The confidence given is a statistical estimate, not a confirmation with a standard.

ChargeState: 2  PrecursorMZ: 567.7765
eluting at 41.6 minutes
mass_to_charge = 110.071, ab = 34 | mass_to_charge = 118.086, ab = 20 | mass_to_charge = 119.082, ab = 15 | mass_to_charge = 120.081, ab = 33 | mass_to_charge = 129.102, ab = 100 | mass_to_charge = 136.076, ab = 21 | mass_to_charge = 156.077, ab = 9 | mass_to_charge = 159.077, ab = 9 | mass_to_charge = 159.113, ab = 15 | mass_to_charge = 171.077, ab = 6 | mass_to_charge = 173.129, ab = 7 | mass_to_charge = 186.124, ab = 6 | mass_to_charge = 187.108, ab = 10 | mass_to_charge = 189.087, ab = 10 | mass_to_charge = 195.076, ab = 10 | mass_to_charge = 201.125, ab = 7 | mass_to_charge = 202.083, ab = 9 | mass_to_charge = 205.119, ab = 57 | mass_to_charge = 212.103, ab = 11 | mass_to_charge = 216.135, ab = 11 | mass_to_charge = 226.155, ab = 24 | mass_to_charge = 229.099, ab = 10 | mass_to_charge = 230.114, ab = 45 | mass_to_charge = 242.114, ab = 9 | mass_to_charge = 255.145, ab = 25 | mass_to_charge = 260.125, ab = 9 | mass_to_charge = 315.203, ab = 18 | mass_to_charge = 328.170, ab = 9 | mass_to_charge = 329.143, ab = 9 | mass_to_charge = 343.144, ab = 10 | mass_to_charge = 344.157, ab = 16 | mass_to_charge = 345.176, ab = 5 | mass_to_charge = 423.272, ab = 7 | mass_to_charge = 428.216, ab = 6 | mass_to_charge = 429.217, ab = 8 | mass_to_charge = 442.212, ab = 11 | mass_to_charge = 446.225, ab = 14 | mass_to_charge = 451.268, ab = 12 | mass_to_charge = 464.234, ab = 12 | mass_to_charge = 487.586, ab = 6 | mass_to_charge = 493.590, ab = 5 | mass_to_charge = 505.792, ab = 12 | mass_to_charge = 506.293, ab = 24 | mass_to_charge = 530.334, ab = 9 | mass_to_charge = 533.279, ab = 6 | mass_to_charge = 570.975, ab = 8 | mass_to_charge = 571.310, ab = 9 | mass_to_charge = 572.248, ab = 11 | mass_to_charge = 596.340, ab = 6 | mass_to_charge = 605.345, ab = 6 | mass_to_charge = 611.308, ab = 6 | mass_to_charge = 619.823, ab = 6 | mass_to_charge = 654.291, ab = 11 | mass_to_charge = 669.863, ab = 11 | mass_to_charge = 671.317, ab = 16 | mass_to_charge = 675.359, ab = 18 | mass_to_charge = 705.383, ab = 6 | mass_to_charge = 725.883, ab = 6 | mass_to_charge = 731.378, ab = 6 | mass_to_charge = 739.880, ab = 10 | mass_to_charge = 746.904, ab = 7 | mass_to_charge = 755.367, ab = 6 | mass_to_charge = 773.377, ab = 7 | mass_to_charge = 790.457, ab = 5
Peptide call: TQNPMVTGTSV (0.99)
Modified residues: none; Elemental formula: C46H79N13O18S; Calculated monoisotopic mass: 1133.5387 Da; Mass error: -0.2 ppm; Backbone bonds with an ion: 6 of 10; Neutral mass: 1133.538 Da; Order not fixed by the main ion series: T1-Q2, P4-M5, T7-T9
Identified fragments:
mass_to_charge = 110.071, ab = 34, annotation = ? | mass_to_charge = 118.086, ab = 20, annotation = y1 | mass_to_charge = 119.082, ab = 15, annotation = ? | mass_to_charge = 120.081, ab = 33, annotation = ? | mass_to_charge = 129.102, ab = 100, annotation = ? | mass_to_charge = 136.076, ab = 21, annotation = ? | mass_to_charge = 156.077, ab = 9, annotation = ? | mass_to_charge = 159.077, ab = 9, annotation = ? | mass_to_charge = 159.113, ab = 15, annotation = ? | mass_to_charge = 171.077, ab = 6, annotation = ? | mass_to_charge = 173.129, ab = 7, annotation = ? | mass_to_charge = 186.124, ab = 6, annotation = ? | mass_to_charge = 187.108, ab = 10, annotation = y2-H2O | mass_to_charge = 189.087, ab = 10, annotation = ? | mass_to_charge = 195.076, ab = 10, annotation = ? | mass_to_charge = 201.125, ab = 7, annotation = ? | mass_to_charge = 202.083, ab = 9, annotation = ? | mass_to_charge = 205.119, ab = 57, annotation = y2 | mass_to_charge = 212.103, ab = 11, annotation = b2-H2O | mass_to_charge = 216.135, ab = 11, annotation = ? | mass_to_charge = 226.155, ab = 24, annotation = ? | mass_to_charge = 229.099, ab = 10, annotation = ? | mass_to_charge = 230.114, ab = 45, annotation = b2 | mass_to_charge = 242.114, ab = 9, annotation = internal TGT-H2O | mass_to_charge = 255.145, ab = 25, annotation = ? | mass_to_charge = 260.125, ab = 9, annotation = internal TGT | mass_to_charge = 315.203, ab = 18, annotation = ? | mass_to_charge = 328.170, ab = 9, annotation = internal PMV | mass_to_charge = 329.143, ab = 9, annotation = ? | mass_to_charge = 343.144, ab = 10, annotation = internal NPM | mass_to_charge = 344.157, ab = 16, annotation = b3 | mass_to_charge = 345.176, ab = 5, annotation = y4-H2O | mass_to_charge = 423.272, ab = 7, annotation = ? | mass_to_charge = 428.216, ab = 6, annotation = ? | mass_to_charge = 429.217, ab = 8, annotation = internal PMVT | mass_to_charge = 442.212, ab = 11, annotation = internal NPMV | mass_to_charge = 446.225, ab = 14, annotation = y5-H2O | mass_to_charge = 451.268, ab = 12, annotation = ? | mass_to_charge = 464.234, ab = 12, annotation = y5 | mass_to_charge = 487.586, ab = 6, annotation = ? | mass_to_charge = 493.590, ab = 5, annotation = ? | mass_to_charge = 505.792, ab = 12, annotation = ? | mass_to_charge = 506.293, ab = 24, annotation = ? | mass_to_charge = 530.334, ab = 9, annotation = ? | mass_to_charge = 533.279, ab = 6, annotation = ? | mass_to_charge = 570.975, ab = 8, annotation = ? | mass_to_charge = 571.310, ab = 9, annotation = ? | mass_to_charge = 572.248, ab = 11, annotation = b5 | mass_to_charge = 596.340, ab = 6, annotation = ? | mass_to_charge = 605.345, ab = 6, annotation = ? | mass_to_charge = 611.308, ab = 6, annotation = ? | mass_to_charge = 619.823, ab = 6, annotation = ? | mass_to_charge = 654.291, ab = 11, annotation = b6-NH3 | mass_to_charge = 669.863, ab = 11, annotation = ? | mass_to_charge = 671.317, ab = 16, annotation = b6 | mass_to_charge = 675.359, ab = 18, annotation = ? | mass_to_charge = 705.383, ab = 6, annotation = ? | mass_to_charge = 725.883, ab = 6, annotation = ? | mass_to_charge = 731.378, ab = 6, annotation = ? | mass_to_charge = 739.880, ab = 10, annotation = ? | mass_to_charge = 746.904, ab = 7, annotation = ? | mass_to_charge = 755.367, ab = 6, annotation = ? | mass_to_charge = 773.377, ab = 7, annotation = ? | mass_to_charge = 790.457, ab = 5, annotation = ?

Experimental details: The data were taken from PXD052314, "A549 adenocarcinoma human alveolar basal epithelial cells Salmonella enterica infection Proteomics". The study's record names Escherichia coli and Homo sapiens. Experimental condition: strain: A549; material: cells. Peptides analyzed as is, no protease digest. Acquired on Orbitrap Exploris 480 with HCD.